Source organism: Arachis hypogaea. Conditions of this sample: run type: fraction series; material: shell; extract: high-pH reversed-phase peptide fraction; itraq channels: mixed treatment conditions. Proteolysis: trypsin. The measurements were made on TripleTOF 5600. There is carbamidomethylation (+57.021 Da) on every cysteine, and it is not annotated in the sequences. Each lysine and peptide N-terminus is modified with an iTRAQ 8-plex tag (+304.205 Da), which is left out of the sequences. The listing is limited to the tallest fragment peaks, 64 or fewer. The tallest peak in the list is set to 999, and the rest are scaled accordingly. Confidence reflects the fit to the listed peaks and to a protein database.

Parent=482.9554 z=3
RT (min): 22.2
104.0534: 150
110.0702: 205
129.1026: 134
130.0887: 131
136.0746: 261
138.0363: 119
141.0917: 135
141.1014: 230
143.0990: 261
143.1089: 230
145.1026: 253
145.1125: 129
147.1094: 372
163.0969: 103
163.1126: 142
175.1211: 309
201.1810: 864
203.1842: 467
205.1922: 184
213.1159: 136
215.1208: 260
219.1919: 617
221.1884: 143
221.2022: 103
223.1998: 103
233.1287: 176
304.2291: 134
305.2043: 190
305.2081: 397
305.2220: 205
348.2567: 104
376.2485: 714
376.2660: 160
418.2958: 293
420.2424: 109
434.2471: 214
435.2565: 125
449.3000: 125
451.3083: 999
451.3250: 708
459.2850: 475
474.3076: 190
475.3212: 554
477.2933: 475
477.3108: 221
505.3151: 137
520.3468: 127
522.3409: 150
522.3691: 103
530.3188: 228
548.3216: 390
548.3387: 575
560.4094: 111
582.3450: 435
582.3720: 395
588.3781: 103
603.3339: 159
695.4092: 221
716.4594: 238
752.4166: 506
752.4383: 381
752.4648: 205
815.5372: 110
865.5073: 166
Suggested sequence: ATAFGLMK
Certainty: secure, 99%
Modifications: only the fixed ones | Molecular formula: C52[13C]14H111N15[15N]2O16S | Precursor mass error: -5.7 ppm | Bond coverage: 7 of 7 | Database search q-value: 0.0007 | Precursor neutral mass: 1445.844 Da | Order not shown by the fragments: none
Peak annotations: 376.25 = b1; 451.33 = y1; 548.34 = b3; 752.42 = b5; 459.29 = b2-18; 477.29 = b2; 530.32 = b3-18; 695.41 = b4; 752.46 = y4; 865.51 = b6; 104.05 = imm. M; 520.35 = a3; 449.30 = a2; 348.26 = a1